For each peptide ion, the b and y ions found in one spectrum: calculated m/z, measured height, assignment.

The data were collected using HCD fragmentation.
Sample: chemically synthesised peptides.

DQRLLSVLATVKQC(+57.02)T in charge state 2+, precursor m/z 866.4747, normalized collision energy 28
1) m/z 808.961 I 100 y14++
2) m/z 726.930 I 58 b13++
3) m/z 536.250 I 50 y4+
4) m/z 806.946 I 42 b14++
5) m/z 1196.700 I 42 b11+
6) m/z 408.155 I 25 y3+
7) m/z 812.462 I 25 b7+
8) m/z 996.584 I 25 b9+
9) m/z 1324.795 I 25 b12+
10) m/z 635.318 I 17 y5+
11) m/z 736.366 I 17 y6+
12) m/z 925.547 I 17 b8+
13) m/z 1097.631 I 17 b10+
14) m/z 280.096 I 8 y2+
15) m/z 626.362 I 8 b5+
16) m/z 920.487 I 8 y8+

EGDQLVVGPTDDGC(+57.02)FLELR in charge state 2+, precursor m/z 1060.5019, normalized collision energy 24
1) m/z 1379.626 I 100 y12+
2) m/z 1478.694 I 55 y13+
3) m/z 642.309 I 33 b6+
4) m/z 1322.604 I 33 y11+
5) m/z 741.378 I 25 b7+
6) m/z 543.241 I 18 b5+
7) m/z 1577.763 I 15 y14+
8) m/z 798.399 I 8 b8+
9) m/z 894.450 I 7 y7+
10) m/z 430.157 I 6 b4+
11) m/z 288.203 I 3 y2+
12) m/z 302.098 I 3 b3+
13) m/z 417.246 I 3 y3+
14) m/z 1009.477 I 3 y8+
15) m/z 1124.504 I 3 y9+
16) m/z 175.119 I 2 y1+
17) m/z 739.851 I 2 y13++
18) m/z 789.385 I 2 y14++
19) m/z 895.452 I 2 b9+
20) m/z 1690.847 I 2 y15+
21) m/z 530.330 I 1 y4+
22) m/z 677.398 I 1 y5+
23) m/z 690.317 I 1 y12++
24) m/z 1226.554 I 1 b12+

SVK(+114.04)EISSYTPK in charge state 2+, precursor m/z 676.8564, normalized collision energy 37
1) m/z 244.166 I 100 y2+
2) m/z 924.467 I 38 y8+
3) m/z 682.341 I 36 y6+
4) m/z 795.425 I 33 y7+
5) m/z 345.213 I 22 y3+
6) m/z 429.246 I 22 b3+
7) m/z 147.113 I 15 y1+
8) m/z 1166.605 I 14 y9+
9) m/z 595.309 I 11 y5+
10) m/z 187.108 I 9 b2+
11) m/z 583.806 I 6 y9++
12) m/z 508.277 I 4 y4+
13) m/z 558.288 I 4 b4+
14) m/z 671.372 I 2 b5+
15) m/z 423.222 I 1 b7++

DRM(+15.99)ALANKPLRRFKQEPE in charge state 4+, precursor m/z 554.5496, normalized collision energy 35
1) m/z 245.113 I 100 y2+
2) m/z 657.695 I 46 b16+++
3) m/z 490.208 I 40 b4+
4) m/z 148.060 I 32 y1+
5) m/z 650.362 I 32 y10++
6) m/z 648.688 I 20 y16+++
7) m/z 806.950 I 19 y13++
8) m/z 771.431 I 14 y12++
9) m/z 603.292 I 13 b5+
10) m/z 419.171 I 11 b3+
11) m/z 641.856 I 11 b11++
12) m/z 210.089 I 9 b3++
13) m/z 272.135 I 7 b2+
14) m/z 674.329 I 7 b6+
15) m/z 538.302 I 6 y13+++
16) m/z 714.410 I 6 y11++
17) m/z 614.681 I 5 b15+++
18) m/z 245.608 I 4 b4++
19) m/z 599.676 I 4 y15+++
20) m/z 571.995 I 3 b14+++
21) m/z 788.372 I 3 b7+
22) m/z 302.150 I 2 b5++
23) m/z 374.156 I 2 y3+
24) m/z 467.243 I 2 y7++
25) m/z 480.273 I 2 b12+++
26) m/z 514.623 I 2 y12+++
27) m/z 529.296 I 2 b13+++
28) m/z 575.997 I 2 y14+++
29) m/z 690.046 I 2 b17+++
30) m/z 863.492 I 2 y14++
31) m/z 337.668 I 1 b6++
32) m/z 433.910 I 1 y10+++